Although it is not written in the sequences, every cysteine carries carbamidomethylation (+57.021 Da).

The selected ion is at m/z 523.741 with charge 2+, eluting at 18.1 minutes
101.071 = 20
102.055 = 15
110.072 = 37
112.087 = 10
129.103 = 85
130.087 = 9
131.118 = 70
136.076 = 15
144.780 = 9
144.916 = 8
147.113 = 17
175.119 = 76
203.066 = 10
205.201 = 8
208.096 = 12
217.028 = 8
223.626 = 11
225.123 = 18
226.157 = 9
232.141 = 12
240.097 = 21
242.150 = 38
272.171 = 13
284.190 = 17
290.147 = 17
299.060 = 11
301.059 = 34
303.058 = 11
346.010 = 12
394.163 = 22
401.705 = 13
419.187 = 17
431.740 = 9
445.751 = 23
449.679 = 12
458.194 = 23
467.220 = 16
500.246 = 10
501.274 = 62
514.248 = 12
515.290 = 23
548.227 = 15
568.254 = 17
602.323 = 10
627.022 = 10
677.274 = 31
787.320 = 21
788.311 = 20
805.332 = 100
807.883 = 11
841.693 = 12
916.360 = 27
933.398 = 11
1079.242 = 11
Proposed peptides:
1. LQQEEEDR 99%
Modifications: none
Molecular formula: C41H67N13O19
Monoisotopic mass: 1045.4676 Da
Explained intensity: 41%
Cleavages seen: 7 of 7
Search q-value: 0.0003
From protein: E3 ubiquitin-protein ligase RNF169 (RNF169, Q8NCN4)
Residues: 663-670
Species: Homo sapiens
Observed mass: 1045.467 Da
Marked peaks:
imm(Q): 101.07
imm(E): 102.06
imm(R-NH3): 112.09
y1: 175.12
b2-NH3: 225.12
b2: 242.15
y2: 290.15
y6-H2O++: 394.16
y3: 419.19
y7-H2O++: 458.19
y4: 548.23
y5: 677.27
y6-H2O: 787.32
y6-NH3: 788.31
y6: 805.33
y7-NH3: 916.36
y7: 933.40

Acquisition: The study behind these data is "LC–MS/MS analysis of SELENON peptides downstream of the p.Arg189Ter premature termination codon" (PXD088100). This sample is of Homo sapiens origin. Experimental condition: strain: HEK293; material: cultured cells; genotype: expressing SELENON R189* nonsense variant (FLAG-tagged); treatment: sodium selenite; dose: 1 µM; extract: whole-cell lysate, gel-separated. The peptides result from digestion with trypsin. Spectra were recorded on Q Exactive using HCD fragmentation.